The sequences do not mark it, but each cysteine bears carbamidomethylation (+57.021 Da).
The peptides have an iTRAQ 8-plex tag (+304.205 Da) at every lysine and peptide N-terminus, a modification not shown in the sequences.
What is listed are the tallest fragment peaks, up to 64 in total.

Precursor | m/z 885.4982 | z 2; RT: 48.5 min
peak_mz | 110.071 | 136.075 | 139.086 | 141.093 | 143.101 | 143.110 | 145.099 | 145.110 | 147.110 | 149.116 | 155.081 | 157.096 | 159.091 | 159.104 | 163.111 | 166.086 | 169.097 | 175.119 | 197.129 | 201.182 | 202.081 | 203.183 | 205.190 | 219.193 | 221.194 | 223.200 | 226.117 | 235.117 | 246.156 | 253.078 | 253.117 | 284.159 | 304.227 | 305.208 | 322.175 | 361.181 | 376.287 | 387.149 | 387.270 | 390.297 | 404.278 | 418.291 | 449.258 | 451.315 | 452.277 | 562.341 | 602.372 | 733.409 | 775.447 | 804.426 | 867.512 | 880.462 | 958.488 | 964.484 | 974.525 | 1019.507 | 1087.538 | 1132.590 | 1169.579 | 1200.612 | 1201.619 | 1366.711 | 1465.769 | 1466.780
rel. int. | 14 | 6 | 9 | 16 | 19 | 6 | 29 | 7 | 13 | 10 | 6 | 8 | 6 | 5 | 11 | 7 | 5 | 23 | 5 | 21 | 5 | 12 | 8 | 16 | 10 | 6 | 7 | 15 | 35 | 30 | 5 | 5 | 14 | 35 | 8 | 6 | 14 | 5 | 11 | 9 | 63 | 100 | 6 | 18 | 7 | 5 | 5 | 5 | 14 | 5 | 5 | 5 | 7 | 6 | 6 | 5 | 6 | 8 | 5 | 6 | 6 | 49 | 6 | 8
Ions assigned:
- y1, 175.119
- y6, 775.447
- y8, 1019.507
- y9, 1132.590
- y11, 1366.711
- b1, 404.278
- a1, 376.287
- H immonium, 110.071
- W immonium, 159.091
Best match: VPHIEDTLWSIR, 0.75 / something else, 0.25
Observed mass: 1768.982 Da

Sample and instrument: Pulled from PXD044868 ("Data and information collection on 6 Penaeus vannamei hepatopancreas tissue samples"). The biological material was derived from Penaeus vannamei. Recorded for this sample: material: hepatopancreas; treatment: white spot syndrome virus infection; time: 12 h post infection. Proteolysis was carried out with trypsin. Spectra were acquired on Q Exactive HF.